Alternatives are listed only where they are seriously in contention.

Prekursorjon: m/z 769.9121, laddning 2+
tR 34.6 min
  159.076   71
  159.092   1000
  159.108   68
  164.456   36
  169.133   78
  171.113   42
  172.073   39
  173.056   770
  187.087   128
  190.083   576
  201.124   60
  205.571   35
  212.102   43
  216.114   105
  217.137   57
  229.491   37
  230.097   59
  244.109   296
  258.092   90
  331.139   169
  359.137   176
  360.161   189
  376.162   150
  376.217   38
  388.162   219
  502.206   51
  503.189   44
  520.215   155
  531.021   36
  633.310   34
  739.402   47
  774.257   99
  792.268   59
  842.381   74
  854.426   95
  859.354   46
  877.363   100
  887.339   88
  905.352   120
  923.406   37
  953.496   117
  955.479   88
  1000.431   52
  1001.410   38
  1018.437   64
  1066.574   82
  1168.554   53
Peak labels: 217.137 a2 | 360.161 b3 | 376.217 y3 | 739.402 y6 | 854.426 y7 | 953.496 y8 | 1066.574 y9
Likeliest peptide: LMDIIVN(+0.98)SLYTQK
Match confidence: 80%
Could also be: something else (confidence 20%)

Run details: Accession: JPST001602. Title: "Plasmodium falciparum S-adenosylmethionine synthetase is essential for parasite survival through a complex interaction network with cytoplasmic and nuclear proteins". Recorded for this sample: organism: Plasmodium falciparum; strain: NF54; extract: streptavidin pull-down of biotinylated proteins; method: nanoLC-MS/MS Orbitrap Exploris 480 DDA positive mode. The proteins had been digested by trypsin. These are HCD spectra.